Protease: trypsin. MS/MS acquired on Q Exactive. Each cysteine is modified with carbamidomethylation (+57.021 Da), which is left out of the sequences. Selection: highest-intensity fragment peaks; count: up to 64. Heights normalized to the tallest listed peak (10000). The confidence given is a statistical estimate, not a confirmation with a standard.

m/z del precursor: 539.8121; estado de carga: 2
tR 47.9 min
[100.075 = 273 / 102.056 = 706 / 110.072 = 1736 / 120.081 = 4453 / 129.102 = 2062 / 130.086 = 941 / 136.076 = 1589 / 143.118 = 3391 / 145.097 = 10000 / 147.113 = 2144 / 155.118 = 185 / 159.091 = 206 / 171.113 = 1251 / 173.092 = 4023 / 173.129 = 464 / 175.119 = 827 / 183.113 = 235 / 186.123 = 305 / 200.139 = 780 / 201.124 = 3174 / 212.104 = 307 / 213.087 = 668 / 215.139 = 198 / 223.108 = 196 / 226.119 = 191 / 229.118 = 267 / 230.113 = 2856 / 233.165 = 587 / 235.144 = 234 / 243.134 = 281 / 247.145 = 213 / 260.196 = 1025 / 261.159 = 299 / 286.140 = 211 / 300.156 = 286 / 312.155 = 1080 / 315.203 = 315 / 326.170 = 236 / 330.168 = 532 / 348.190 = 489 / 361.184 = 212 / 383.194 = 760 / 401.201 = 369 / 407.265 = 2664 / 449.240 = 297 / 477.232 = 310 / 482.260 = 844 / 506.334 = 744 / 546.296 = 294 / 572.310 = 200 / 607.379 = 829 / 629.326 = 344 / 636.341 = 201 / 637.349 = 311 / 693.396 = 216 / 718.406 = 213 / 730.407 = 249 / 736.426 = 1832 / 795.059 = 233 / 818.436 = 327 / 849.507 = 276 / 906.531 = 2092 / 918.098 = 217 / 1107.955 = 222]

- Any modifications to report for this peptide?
  No modifications to list.

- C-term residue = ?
  Lysine, i.e. K.

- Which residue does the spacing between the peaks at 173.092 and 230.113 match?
  The separation is 57.021, consistent with glycine (G) at residue mass 57.021.

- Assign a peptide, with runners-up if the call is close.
  TAGIETVFLK
Confidence: very strong, 99%

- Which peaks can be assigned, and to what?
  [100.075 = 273 [?] / 102.056 = 706 [imm. E] / 110.072 = 1736 [?] / 120.081 = 4453 [imm. F] / 129.102 = 2062 [y1-H2O+] / 130.086 = 941 [y1-NH3+] / 136.076 = 1589 [?] / 143.118 = 3391 [int GI-CO] / 145.097 = 10000 [a2+] / 147.113 = 2144 [y1+] / 155.118 = 185 [?] / 159.091 = 206 [?] / 171.113 = 1251 [int GI] / 173.092 = 4023 [b2+] / 173.129 = 464 [int TV-CO] / 175.119 = 827 [?] / 183.113 = 235 [int TV-H2O] / 186.123 = 305 [?] / 200.139 = 780 [?] / 201.124 = 3174 [int TV] / 212.104 = 307 [b3-H2O+] / 213.087 = 668 [?] / 215.139 = 198 [int IE-CO] / 223.108 = 196 [?] / 226.119 = 191 [?] / 229.118 = 267 [?] / 230.113 = 2856 [b3+] / 233.165 = 587 [int FL-CO] / 235.144 = 234 [?] / 243.134 = 281 [int IE] / 247.145 = 213 [int VF] / 260.196 = 1025 [y2+] / 261.159 = 299 [int FL] / 286.140 = 211 [?] / 300.156 = 286 [int GIE] / 312.155 = 1080 [int ETV-H2O] / 315.203 = 315 [?] / 326.170 = 236 [?] / 330.168 = 532 [int ETV] / 348.190 = 489 [int TVF] / 361.184 = 212 [?] / 383.194 = 760 [?] / 401.201 = 369 [int GIET] / 407.265 = 2664 [y3+] / 449.240 = 297 [?] / 477.232 = 310 [int ETVF] / 482.260 = 844 [?] / 506.334 = 744 [y4+] / 546.296 = 294 [?] / 572.310 = 200 [?] / 607.379 = 829 [y5+] / 629.326 = 344 [?] / 636.341 = 201 [?] / 637.349 = 311 [?] / 693.396 = 216 [?] / 718.406 = 213 [y6-H2O+] / 730.407 = 249 [?] / 736.426 = 1832 [y6+] / 795.059 = 233 [?] / 818.436 = 327 [?] / 849.507 = 276 [y7+] / 906.531 = 2092 [y8+] / 918.098 = 217 [?] / 1107.955 = 222 [?]]